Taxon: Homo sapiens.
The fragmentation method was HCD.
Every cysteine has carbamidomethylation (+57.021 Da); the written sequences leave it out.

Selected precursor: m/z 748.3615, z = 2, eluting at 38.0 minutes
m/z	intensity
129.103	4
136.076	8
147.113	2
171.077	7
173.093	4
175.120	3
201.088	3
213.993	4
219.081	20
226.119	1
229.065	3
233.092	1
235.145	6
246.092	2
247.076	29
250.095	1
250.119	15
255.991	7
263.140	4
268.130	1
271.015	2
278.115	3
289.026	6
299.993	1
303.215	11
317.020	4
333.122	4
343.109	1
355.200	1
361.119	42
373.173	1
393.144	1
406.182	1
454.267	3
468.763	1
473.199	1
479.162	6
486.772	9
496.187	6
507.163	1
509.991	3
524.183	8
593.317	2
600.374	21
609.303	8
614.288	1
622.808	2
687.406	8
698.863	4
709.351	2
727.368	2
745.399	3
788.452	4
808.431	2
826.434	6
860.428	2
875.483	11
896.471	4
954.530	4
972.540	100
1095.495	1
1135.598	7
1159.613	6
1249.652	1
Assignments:
y1	147.113
y6	600.374
y7	687.406
y8	788.452
y9	875.483
y10	972.540
y10 2+	486.772
y11	1135.598
y12	1249.652
b2	247.076
b3	361.119
b4	524.183
y1-H2O	129.103
y10-H2O	954.530
b2-H2O	229.065
b3-H2O	343.109
a2	219.081
a3	333.122
a4	496.187
int MN	246.092
int NY-CO	250.119
int NY	278.115
int PGSL	355.200
int PSTS	373.173
int PGSLV	454.267
Imm-Y	136.076
Top hit: N[Deamidated]MNYPSTSPGSLVK
Estimated probability: 95%
Modifications: deamidation on N1
Calculated monoisotopic mass: 1494.7024 Da
Error: +4.0 ppm
Share of listed intensity explained: 72%
Order not fixed by the main ion series: N1-M2, P9-V13